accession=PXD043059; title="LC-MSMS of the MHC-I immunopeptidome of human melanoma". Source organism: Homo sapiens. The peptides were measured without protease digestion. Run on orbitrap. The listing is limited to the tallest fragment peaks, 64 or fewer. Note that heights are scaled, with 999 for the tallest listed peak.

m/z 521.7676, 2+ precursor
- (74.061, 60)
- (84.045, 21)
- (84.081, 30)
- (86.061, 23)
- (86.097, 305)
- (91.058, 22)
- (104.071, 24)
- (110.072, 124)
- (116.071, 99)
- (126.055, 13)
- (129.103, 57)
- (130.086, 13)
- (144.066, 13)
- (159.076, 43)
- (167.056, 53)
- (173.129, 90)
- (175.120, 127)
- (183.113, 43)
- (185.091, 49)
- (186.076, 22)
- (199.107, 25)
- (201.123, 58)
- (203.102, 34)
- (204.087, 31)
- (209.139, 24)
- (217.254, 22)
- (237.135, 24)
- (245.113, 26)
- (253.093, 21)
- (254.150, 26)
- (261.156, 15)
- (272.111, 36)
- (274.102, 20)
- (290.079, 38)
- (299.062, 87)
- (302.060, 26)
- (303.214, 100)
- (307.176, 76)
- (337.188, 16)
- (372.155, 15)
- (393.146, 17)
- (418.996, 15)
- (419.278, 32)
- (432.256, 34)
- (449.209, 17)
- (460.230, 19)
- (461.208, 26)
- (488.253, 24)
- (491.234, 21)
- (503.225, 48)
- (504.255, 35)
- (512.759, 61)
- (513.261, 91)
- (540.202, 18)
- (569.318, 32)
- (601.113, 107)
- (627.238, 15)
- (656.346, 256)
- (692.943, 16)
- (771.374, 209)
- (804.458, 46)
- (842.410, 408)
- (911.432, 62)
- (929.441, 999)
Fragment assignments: E-H2O immonium at 84.045 | K-NH3 immonium at 84.081 | L/I immonium at 86.097 | H immonium at 110.072 | internal SA at 159.076 | a2+ at 173.129 | y1+ at 175.120 | b2-H2O+ at 183.113 | b2+ at 201.123 | b3-H2O+ at 254.150 | internal SAD at 274.102 | y2+ at 303.214 | y3+ at 432.256 | p-H2O++ at 512.759 | y4+ at 569.318 | y5+ at 656.346 | y6+ at 771.374 | y7+ at 842.410 | y8-H2O+ at 911.432 | y8+ at 929.441
Leading candidate: ISADSHEKR, 99%
Modified residues: none | Molecular formula: C42H71N15O16 | Theoretical neutral mass: 1041.5203 Da | Species: Homo sapiens | Neutral mass: 1041.521 Da | Order not fixed by the main ion series: none